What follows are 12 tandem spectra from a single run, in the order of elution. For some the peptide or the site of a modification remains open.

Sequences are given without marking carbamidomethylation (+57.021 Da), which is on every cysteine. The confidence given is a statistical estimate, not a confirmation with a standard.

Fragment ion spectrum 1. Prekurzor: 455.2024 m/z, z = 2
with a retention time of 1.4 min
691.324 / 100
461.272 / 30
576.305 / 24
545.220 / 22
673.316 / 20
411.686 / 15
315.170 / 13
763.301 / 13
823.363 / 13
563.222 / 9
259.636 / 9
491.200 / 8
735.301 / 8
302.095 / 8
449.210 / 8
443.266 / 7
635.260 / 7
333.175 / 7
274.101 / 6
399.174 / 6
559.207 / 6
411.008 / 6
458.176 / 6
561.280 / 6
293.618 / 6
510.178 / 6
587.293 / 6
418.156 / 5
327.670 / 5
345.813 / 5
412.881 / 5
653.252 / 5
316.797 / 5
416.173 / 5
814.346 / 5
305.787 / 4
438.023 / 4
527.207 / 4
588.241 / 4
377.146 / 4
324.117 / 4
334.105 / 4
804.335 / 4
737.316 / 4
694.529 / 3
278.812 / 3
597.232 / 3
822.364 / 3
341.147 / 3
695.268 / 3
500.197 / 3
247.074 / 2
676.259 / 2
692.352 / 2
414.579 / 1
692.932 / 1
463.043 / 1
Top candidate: SMDDKGEK, probability 0.99
Peak labels:
y3+ 333.175
y4+ 461.272
y5+ 576.305
y6+ 691.324
y7+ 822.364
y7++ 411.686
b3+ 334.105
y3-H2O+ 315.170
y4-H2O+ 443.266
y6-H2O+ 673.316
internal-MD 247.074

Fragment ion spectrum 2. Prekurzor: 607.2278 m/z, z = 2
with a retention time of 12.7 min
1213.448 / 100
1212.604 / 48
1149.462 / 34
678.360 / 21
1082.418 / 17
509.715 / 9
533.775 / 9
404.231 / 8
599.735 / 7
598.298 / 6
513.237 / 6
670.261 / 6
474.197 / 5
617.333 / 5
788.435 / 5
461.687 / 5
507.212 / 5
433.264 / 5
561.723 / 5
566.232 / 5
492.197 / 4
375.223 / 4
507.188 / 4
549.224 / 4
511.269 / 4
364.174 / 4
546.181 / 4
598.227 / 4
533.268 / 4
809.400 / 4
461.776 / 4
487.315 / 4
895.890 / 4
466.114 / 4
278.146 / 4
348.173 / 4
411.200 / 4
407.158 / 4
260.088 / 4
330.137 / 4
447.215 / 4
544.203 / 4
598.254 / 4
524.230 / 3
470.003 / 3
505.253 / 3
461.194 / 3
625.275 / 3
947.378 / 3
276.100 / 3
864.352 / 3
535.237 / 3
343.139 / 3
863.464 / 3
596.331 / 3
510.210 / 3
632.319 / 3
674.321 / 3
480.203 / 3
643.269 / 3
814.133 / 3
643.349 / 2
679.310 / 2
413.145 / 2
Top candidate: MAM(ox)GHYCDGR, probability 0.80 / M(ox)AMGHYCDGR, probability 0.05
The doubt is over which residue is modified.
Peak labels under the best match:
y4+ 507.188
y5+ 670.261
y7+ 864.352
y9+ 1082.418
b5+ 544.203
y3-NH3+ 330.137
y8-CH4SO+ 947.378
b5-CH4SO+ 480.203
b6-CH4SO+ 643.269
precursor-H2O++ 598.227

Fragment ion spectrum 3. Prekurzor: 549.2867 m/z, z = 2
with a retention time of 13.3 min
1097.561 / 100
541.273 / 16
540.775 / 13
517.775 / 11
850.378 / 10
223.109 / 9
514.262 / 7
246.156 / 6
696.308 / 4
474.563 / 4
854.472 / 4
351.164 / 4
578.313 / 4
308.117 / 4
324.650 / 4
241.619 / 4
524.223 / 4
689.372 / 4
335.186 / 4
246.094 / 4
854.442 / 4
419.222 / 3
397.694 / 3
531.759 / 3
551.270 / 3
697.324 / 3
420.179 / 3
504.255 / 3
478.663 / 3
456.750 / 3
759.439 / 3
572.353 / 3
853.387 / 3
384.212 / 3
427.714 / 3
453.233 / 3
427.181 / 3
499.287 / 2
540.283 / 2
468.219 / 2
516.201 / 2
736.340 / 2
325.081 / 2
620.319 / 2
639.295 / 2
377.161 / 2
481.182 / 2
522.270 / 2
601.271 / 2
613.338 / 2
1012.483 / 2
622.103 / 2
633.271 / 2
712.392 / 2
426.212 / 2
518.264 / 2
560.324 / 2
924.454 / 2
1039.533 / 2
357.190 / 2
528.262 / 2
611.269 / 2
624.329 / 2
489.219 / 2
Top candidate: RMGHLGEAAR, probability 0.60 / none of these, probability 0.40
Peak labels:
y2+ 246.156
y9-NH3+ 924.454
precursor-H2O++ 540.283
precursor-NH3++ 540.775
precursor+ 1097.561
precursor-NH3++ iso1 541.273

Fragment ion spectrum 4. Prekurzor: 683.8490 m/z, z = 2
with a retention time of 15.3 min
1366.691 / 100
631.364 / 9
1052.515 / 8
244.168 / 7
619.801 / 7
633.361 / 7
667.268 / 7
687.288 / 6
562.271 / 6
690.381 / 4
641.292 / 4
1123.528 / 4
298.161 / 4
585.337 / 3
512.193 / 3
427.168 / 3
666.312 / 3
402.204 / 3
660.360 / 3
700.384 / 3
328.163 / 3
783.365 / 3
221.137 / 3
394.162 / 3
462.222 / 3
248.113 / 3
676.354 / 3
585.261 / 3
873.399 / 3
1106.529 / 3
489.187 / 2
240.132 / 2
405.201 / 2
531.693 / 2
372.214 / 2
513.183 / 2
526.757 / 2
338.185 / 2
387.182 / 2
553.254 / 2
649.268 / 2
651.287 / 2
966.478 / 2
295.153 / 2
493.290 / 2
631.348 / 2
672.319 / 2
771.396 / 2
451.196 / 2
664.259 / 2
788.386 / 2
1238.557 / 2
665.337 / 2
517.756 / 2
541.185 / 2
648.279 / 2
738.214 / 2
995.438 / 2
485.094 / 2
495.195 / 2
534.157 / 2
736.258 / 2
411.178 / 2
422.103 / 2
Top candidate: KWSHGADNVGAPK, probability 0.99
Peak labels:
y2+ 244.168
y6+ 585.337
y8+ 771.396
y11+ 1052.515
y12++ 619.801
b10++ 526.757
b11+ 1123.528
b11++ 562.271
y11-H2O++ 517.756
b11-H2O++ 553.254
precursor+ 1366.691

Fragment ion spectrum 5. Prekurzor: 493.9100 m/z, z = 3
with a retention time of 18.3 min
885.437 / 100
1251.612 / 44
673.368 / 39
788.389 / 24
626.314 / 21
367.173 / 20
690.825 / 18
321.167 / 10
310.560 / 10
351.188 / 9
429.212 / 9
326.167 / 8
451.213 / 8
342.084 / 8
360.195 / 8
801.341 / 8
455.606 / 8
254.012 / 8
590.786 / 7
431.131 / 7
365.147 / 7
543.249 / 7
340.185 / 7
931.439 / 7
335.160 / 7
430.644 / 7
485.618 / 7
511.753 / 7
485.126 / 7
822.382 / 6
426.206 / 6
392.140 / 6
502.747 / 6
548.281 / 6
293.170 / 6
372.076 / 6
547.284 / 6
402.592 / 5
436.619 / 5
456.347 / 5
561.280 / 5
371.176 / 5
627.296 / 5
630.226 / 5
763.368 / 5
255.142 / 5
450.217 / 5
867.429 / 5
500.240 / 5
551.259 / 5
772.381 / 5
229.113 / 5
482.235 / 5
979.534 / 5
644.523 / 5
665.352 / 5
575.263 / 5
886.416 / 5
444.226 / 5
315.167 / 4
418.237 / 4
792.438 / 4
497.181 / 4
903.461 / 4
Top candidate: VEASAHPDIAEGQR, probability 0.99
Peak labels:
y3+ 360.195
y6+ 673.368
y7+ 788.389
y8+ 885.437
y9++ 511.753
y11++ 590.786
y12+ 1251.612
y12++ 626.314
y13++ 690.825
y5-NH3+ 543.249
y8-H2O+ 867.429
y9-H2O++ 502.747
internal-PDI 326.167
internal-ASAH 367.173

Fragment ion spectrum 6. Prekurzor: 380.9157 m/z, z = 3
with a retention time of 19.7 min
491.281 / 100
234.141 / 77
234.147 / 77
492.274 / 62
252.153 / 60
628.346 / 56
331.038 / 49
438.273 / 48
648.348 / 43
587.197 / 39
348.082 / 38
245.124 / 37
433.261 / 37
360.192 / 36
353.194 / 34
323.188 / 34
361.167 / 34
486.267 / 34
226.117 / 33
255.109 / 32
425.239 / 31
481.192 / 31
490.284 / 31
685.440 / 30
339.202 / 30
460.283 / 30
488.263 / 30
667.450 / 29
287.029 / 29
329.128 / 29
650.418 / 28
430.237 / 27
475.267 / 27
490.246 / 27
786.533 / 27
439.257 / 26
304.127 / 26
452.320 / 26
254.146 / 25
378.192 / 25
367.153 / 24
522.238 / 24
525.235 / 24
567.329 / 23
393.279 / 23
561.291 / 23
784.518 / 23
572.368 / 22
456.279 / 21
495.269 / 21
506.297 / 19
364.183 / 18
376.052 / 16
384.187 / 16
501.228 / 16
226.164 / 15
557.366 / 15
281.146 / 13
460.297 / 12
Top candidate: IDKVILKPSK, probability 0.90
Peak labels:
y2+ 234.147
y5+ 572.368
y7+ 784.518
b4+ 456.279
y6-H2O+ 667.450
b3-H2O+ 339.202
b4-H2O+ 438.273
b4-NH3+ 439.257

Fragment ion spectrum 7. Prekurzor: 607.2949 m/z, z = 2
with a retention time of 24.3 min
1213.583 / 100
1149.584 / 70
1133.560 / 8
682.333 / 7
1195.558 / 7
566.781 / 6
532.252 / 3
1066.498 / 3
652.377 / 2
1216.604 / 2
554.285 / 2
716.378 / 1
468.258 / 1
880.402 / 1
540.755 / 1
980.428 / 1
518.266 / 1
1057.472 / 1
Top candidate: RLM(ox)DLACYR, probability 0.90
Peak labels:
y5+ 682.333
y8+ 1057.472
b4+ 532.252
b6+ 716.378
y7-CH4SO+ 880.402
b4-CH4SO+ 468.258
b6-CH4SO+ 652.377
precursor+ 1213.583

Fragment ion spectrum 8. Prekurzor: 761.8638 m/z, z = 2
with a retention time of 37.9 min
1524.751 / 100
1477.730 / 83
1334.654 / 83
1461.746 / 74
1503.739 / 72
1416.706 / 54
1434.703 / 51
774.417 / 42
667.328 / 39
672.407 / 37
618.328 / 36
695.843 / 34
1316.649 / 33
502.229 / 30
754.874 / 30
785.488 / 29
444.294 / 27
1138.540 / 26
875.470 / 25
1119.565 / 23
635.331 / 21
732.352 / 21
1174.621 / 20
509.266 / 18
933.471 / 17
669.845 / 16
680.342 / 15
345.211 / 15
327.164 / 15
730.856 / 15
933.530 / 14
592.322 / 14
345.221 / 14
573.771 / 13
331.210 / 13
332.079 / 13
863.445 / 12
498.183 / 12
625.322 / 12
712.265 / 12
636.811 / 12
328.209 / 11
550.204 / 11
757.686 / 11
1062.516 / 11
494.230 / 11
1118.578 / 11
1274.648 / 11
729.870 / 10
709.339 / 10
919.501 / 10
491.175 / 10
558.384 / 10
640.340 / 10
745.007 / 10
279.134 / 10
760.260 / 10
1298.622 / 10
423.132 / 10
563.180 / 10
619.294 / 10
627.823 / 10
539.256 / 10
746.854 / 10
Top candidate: GMCGGQM(ox)IDLLGVR, probability 0.90
Peak labels:
y3+ 331.210
y4+ 444.294
y6+ 672.407
y7+ 785.488
y11+ 1174.621
y12+ 1334.654
y12-H2O+ 1316.649

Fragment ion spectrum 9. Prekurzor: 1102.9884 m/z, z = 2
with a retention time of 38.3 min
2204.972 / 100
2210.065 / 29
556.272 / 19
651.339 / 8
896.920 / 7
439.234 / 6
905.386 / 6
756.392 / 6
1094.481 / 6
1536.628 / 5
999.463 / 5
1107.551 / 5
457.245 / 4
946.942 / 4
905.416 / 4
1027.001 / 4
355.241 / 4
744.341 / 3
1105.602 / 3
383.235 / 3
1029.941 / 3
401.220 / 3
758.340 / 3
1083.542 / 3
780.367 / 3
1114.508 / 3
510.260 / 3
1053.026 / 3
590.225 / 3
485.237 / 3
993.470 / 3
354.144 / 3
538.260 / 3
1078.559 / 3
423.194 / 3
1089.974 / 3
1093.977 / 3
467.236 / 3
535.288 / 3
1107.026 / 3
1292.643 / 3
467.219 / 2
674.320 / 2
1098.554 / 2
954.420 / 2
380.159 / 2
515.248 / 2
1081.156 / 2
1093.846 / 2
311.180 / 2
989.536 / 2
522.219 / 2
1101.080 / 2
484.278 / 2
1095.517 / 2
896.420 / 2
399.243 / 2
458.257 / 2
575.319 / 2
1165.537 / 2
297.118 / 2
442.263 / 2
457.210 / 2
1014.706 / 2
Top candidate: EGQGLAISGGEDGEFGEDFYK, probability 0.90
Peak labels:
y3+ 457.245
y6+ 758.340
y7+ 905.416
y14+ 1536.628
b5+ 485.237
b6+ 556.272
b8+ 756.392
b11+ 999.463
b12+ 1114.508
y3-H2O+ 439.234
y20-NH3++ 1029.941
b3-H2O+ 297.118
b4-H2O+ 354.144
b5-H2O+ 467.219
b6-H2O+ 538.260
b7-H2O+ 651.339
precursor-H2O++ 1093.977
precursor-NH3++ 1094.481
precursor+ 2204.972

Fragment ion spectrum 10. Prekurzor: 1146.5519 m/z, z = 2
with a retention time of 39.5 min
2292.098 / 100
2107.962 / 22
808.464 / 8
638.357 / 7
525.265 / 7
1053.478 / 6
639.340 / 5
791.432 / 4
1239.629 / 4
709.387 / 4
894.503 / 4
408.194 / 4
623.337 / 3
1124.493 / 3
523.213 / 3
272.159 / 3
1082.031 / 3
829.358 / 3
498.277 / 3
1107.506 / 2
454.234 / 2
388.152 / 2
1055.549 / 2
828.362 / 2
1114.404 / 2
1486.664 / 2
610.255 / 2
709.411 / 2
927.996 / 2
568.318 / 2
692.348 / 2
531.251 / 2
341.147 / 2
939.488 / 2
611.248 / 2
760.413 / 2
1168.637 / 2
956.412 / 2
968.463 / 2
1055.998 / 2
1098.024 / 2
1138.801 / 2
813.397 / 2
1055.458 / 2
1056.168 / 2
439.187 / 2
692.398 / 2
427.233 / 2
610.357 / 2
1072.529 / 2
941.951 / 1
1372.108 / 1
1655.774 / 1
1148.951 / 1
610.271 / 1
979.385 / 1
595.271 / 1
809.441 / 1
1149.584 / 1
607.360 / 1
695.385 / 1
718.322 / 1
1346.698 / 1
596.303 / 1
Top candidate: LAPENIAVSCIAPGAFASDM(ox)NK, probability 0.99
Peak labels:
y3+ 408.194
y4+ 523.213
y5+ 610.255
y7+ 828.362
y9+ 956.412
y10+ 1053.478
y11+ 1124.493
y20+ 2107.962
b5+ 525.265
b6+ 638.357
b7+ 709.387
b8+ 808.464
b12+ 1239.629
b7-NH3+ 692.348
b8-NH3+ 791.432
a6+ 610.357
precursor+ 2292.098
internal-PEN 341.147
internal-PGAFAS 531.251

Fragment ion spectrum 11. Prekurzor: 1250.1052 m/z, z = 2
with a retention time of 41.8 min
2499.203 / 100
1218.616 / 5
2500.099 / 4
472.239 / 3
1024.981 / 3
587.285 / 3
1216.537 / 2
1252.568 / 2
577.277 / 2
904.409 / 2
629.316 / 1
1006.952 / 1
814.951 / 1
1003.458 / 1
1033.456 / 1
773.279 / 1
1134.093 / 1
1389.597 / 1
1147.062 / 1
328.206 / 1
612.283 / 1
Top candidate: TPGVICGAM(ox)AADCAPVLLVDPEAR, probability 0.60 / none of these, probability 0.40
Peak labels:
y5+ 587.285
precursor+ 2499.203

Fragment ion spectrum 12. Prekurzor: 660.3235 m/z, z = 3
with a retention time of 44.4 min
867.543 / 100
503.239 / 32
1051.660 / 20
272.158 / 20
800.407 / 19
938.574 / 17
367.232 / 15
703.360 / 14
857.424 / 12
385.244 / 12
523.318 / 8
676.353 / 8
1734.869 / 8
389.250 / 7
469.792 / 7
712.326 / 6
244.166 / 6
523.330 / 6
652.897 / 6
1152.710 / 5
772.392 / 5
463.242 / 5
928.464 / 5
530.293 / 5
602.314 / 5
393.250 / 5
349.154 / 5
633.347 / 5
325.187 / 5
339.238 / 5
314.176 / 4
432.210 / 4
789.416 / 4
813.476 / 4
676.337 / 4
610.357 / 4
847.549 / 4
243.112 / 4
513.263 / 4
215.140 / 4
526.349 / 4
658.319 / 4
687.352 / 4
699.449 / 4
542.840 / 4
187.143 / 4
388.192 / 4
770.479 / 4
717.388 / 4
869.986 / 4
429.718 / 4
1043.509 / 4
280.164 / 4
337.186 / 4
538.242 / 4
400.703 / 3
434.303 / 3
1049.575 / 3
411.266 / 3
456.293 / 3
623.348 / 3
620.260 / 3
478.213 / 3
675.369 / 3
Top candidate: YQGLVDLFDAGPTVACPR, probability 0.90
Peak labels:
y3+ 432.210
y4+ 503.239
y5+ 602.314
y6+ 703.360
y7+ 800.407
y7++ 400.703
y8+ 857.424
y9+ 928.464
y10+ 1043.509
b3+ 349.154
b6+ 676.337
b7+ 789.416
b6-H2O+ 658.319
b7-NH3+ 772.392

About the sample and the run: The sample originates from Caulobacter vibrioides NA1000. Peptides were produced with trypsin as the protease. The mass spectrometer was timsTOF Pro.